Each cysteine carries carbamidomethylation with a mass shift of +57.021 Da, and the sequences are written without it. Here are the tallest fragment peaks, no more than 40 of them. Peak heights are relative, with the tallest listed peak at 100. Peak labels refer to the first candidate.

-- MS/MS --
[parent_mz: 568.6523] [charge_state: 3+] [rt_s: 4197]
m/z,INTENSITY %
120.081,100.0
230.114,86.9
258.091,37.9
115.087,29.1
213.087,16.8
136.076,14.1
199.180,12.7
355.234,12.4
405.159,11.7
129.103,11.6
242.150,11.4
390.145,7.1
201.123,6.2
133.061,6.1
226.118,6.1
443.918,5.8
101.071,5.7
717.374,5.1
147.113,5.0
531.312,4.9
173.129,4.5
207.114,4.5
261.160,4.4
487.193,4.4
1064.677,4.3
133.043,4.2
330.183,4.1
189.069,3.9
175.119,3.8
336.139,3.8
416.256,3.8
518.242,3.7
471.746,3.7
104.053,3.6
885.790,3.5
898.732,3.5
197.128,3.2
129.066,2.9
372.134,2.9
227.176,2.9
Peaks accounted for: imm(F) 120.081, a2 199.180, b3 355.234, y1-H2O 129.103, imm(Q) 101.071, y7 717.374, y1 147.113, y5 531.312, y9^2 471.746, b2 227.176
Proposed sequence: ILQLFFPQADAEAIK [0.90]
Formula: C81H126N18O22 | Share of listed intensity explained: 35% | Cleavages seen: 6 of 14 | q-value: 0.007 | Protein match: Uncharacterized protein (HMPREF9195_00840, A0AA87NSV0) | Residues: 12-26

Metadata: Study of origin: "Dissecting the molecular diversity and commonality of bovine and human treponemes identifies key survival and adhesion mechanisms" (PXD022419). Experimental condition: material: cell pellet. Enzymatic digestion was performed using trypsin. The mass spectrometer used for acquisition was Q Exactive.